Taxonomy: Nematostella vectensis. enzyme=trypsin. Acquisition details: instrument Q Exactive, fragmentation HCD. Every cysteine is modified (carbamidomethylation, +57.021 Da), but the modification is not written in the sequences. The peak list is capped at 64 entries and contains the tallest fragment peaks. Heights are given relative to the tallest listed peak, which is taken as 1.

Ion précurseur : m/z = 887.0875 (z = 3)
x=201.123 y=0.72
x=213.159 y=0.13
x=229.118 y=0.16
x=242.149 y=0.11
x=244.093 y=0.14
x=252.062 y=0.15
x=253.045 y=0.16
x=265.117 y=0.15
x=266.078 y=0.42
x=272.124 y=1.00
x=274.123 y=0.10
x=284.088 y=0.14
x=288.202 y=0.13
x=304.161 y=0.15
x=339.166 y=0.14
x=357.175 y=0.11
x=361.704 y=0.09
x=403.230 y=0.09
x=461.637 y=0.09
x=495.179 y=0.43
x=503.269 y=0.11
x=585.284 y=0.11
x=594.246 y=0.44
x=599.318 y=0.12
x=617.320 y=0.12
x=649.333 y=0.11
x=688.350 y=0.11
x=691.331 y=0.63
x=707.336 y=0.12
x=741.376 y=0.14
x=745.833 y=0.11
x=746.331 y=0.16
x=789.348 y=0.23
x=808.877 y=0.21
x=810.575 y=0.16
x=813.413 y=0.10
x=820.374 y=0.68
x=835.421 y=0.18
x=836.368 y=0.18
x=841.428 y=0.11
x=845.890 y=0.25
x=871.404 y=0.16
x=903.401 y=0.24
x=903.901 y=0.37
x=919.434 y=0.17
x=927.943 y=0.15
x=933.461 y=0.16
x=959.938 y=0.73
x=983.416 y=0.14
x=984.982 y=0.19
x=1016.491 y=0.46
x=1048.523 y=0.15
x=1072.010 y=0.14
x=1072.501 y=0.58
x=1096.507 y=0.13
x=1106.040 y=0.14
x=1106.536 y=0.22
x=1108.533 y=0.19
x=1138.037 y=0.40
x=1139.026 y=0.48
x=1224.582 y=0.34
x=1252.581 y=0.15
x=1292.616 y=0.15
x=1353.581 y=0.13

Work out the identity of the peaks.
- y3 +CCR, 495.179
- y4 +V, 594.246
- y5 +L, 707.336
- y6 +E, 836.368
- y7 +M(ox), 983.416
- y8 +L, 1096.507
- y10 +EQ, 1353.581
- y11^2 +H, 745.833
- y12^2 +S, 789.348
- y13^2 +L, 845.890
- y14^2 +D, 903.401
- y15^2 +L, 959.938
- y16^2 +L, 1016.491
- y18^2 +DQ, 1138.037
- b3 +GVD, 272.124
- b7, 741.376
- y14-CH4SO^2, 871.404
- y15-CH4SO^2, 927.943
- y17-NH3^2, 1072.010
- y21-H2O^2, 1292.616
- internal LDQ, 357.175
- y11^2 iso1, 746.331
- y14^2 iso1, 903.901

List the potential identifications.
GVDLDQLLDLSHEQLM(ox)ELVCCR
Match probability: 99%

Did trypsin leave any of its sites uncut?
No missed cleavages.